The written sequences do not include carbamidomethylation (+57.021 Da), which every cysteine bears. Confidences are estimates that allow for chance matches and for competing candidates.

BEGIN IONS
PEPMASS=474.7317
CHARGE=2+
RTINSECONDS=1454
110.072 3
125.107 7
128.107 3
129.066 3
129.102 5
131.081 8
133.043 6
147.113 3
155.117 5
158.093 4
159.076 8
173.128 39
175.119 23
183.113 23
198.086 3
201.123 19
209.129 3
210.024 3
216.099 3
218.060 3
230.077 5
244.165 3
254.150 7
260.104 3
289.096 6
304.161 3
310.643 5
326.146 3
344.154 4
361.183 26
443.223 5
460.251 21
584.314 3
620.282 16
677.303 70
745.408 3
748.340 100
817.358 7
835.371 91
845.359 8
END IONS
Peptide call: LSAGCVGER - high
Calculated monoisotopic mass: 947.4495 Da; Error: -0.7 ppm; Share of listed intensity explained: 90%; Cleavages seen: 8 of 8; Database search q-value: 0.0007; Measured neutral mass: 947.449 Da
Ions assigned: 748.340 [y7+] | 835.371 [y8+] | 677.303 [y6+] | 173.128 [a2+] | 361.183 [y3+] | 183.113 [b2-H2O+] | 175.119 [y1+] | 460.251 [y4+] | 201.123 [b2+] | 620.282 [y5+] | 131.081 [int. SA-CO] | 159.076 [int. SA] | 254.150 [b3-H2O+] | 817.358 [y8-H2O+] | 133.043 [Imm-C(cam)] | 289.096 [int. AGC] | 310.643 [y5++] | 443.223 [y4-NH3+] | 344.154 [y3-NH3+] | 158.093 [y1-NH3+] | 244.165 [a3+] | 218.060 [int. GC] | 198.086 [int. SAG-H2O] | 304.161 [y2+] | 129.066 [int. AG] | 260.104 [int. CV] | 216.099 [int. SAG]

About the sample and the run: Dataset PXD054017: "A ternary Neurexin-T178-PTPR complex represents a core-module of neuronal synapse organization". The study covers Mus musculus and Rattus norvegicus. Sample details: genotype: T178B knockdown (shRNA); treatment: affinity purification with anti-PTPRS; method: Q Exactive HF-X, HCD top25. Proteins were cut into peptides with trypsin.